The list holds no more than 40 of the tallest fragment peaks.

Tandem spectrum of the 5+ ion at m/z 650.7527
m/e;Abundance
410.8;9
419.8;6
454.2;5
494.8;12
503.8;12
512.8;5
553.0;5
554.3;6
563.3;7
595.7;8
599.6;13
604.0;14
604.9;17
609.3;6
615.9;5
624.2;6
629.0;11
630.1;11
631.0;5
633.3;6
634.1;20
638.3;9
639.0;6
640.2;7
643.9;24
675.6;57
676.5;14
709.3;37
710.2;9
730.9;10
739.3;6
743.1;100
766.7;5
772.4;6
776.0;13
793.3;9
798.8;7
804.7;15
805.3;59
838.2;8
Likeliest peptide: DAQHWTVSVTTPVDAVIGHYSLLLQVSGKK (confidence 0.90)
PTMs: none | Calculated monoisotopic mass: 3248.7194 Da | Mass error: +2.4 ppm | Share of listed intensity explained: 52% | Backbone bonds with an ion: 8 of 29
Explained peaks: y19^3+ (675.6), y20^3+ (709.3), y21^3+ (743.1), y22^3+ (776.0), b5 (638.3), b6 (739.3), b7^2+ (419.8), b9^2+ (512.8), b10^2+ (563.3), b15^2+ (805.3), y24^3+ or b7 (838.2)

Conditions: Protease for the digest: trypsin. Acquired with CID fragmentation. The fragment scans are low resolution (about ±0.5 m/z).